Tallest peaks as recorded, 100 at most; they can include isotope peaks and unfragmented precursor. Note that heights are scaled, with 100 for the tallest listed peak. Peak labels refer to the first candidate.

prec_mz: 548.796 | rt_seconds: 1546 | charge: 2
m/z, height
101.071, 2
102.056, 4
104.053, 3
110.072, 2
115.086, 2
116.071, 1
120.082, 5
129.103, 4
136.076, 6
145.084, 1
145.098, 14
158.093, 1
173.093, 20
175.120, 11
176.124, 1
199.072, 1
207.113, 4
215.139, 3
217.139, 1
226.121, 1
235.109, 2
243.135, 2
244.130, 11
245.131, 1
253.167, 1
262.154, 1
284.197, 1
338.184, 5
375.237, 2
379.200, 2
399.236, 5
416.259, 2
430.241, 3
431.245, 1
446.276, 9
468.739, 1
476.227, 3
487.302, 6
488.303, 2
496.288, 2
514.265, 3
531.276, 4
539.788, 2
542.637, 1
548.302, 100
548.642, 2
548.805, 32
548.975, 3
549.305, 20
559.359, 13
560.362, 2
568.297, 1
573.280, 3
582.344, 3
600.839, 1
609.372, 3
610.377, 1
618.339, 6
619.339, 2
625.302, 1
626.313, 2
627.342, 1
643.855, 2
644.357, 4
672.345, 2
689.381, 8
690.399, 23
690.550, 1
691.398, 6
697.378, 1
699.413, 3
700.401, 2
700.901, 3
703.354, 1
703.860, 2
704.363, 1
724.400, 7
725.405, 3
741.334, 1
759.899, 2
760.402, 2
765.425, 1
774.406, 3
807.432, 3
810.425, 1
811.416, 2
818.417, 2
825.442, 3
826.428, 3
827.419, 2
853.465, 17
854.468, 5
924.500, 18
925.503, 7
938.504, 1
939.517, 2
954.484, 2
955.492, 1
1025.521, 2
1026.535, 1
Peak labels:
* 175.120 = y1
* 262.154 = y2
* 375.237 = y3
* 446.276 = y4
* 559.359 = y5
* 690.399 = y6
* 853.465 = y7
* 924.500 = y8
* 173.093 = b2
* 244.130 = b3
* 158.093 = y1-NH3
* 226.121 = b3-H2O
* 145.098 = a2
* 539.788 = prec-H2O²⁺
* 207.113 = AY-CO internal
* 235.109 = AY internal
* 104.053 = immonium M
* 136.076 = immonium Y
* 176.124 = y1 13C
* 560.362 = y5 13C
* 691.398 = y6 13C
* 854.468 = y7 13C
* 925.503 = y8 13C
Suggested sequence: TAAYMIALSR
How sure: 0.99
Modifications: none
Formula: C48H81N13O14S
Monoisotopic mass: 1095.5747 Da
Explained intensity: 35%
Bonds covered: 8 of 9
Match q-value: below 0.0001
Species: Acididesulfobacillus acetoxydans
Order taken from the database: T1-A2
Probably mixed in: RIEPLDTEAMAQIR (3+), giving b3 399.236, y4 487.302, b4 496.288, b5 609.372, y5 618.339, y6 689.381, b6 724.400

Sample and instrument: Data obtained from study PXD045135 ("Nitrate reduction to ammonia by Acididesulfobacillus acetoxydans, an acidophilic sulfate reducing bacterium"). The sample was sourced from Acididesulfobacillus acetoxydans. Conditions of this sample: strain: DSM 29876; material: cells; medium: anoxic basal medium with glycerol and yeast extract; time: mid-exponential phase; treatment: nitrate as electron acceptor (20 mM nitrate). Proteins were cut into peptides with trypsin. Precursors were fragmented using HCD; instrument: Orbitrap Exploris 480.